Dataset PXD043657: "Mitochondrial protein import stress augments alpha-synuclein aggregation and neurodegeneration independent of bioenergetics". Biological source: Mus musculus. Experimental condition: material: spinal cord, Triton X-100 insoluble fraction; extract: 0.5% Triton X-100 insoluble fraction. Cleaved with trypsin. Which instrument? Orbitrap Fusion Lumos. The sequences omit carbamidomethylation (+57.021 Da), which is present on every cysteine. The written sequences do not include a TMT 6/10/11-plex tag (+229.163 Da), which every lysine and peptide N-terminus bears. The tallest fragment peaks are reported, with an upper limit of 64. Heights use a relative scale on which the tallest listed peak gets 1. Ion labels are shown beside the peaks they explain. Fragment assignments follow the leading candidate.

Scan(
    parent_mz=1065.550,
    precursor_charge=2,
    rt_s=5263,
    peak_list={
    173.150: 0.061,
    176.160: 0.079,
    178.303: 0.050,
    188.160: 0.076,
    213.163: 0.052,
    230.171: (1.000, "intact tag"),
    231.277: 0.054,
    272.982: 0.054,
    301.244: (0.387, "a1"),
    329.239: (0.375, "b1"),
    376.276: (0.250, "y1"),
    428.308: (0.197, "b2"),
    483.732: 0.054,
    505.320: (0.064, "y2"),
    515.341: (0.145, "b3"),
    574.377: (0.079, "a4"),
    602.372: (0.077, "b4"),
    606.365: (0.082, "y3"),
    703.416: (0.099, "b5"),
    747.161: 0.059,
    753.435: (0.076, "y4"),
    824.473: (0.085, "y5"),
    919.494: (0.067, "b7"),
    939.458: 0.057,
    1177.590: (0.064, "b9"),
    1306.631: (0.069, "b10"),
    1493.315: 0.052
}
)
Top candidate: VVSSTSEEEEAFTEK
Conf.: 99%
PTMs: only the fixed ones; Molecular formula: C86[13C]8H150N18[15N]2O35; Explained intensity: 83%; Backbone bonds with an ion: 12 of 14; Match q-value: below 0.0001; Protein: Oxidation resistance protein 1 (Oxr1, Q4KMM3); Location: 199-213; Protein's organism: Mus musculus; Order taken from the database: S6-E7